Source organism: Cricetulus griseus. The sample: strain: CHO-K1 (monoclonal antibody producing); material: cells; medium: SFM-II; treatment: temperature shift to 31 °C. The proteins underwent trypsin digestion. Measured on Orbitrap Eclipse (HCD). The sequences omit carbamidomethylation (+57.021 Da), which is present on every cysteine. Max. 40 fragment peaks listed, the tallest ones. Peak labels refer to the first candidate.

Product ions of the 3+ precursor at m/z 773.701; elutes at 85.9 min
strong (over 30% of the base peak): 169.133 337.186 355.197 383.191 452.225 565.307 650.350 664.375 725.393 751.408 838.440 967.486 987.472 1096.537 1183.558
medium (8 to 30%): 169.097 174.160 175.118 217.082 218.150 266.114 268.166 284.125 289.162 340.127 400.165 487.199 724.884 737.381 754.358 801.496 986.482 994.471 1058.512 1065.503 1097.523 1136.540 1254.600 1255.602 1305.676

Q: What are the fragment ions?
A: y1 +R at 175.118 | y2 +N at 289.162 | y3 +Y at 452.225 | y4 +L at 565.307 | y5 +V at 664.375 | y6 +S at 751.408 | y7 +S at 838.440 | y8 +E at 967.486 | y9 +E at 1096.537 | y10 +S at 1183.558 | y11 +A at 1254.600 | b3 +EGP at 284.125 | b4 +V at 383.191 | b7 +PAV at 650.350 | b8 +S at 737.381 | b10 +PC at 994.471 | b11 +A at 1065.503 | b12 +A at 1136.540 | y20-NH3^2+ at 1058.512 | b3-H2O at 266.114 | a4 at 355.197 | int(PA) at 169.097 | int(SE) at 217.082 | int(VPA) at 268.166 | int(PCAA) at 400.165 | int(PCAAS) at 487.199 | y11 isotope at 1255.602

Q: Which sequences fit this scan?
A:
#1 EGPVPAVSPCAASEESSVLYNR, 99%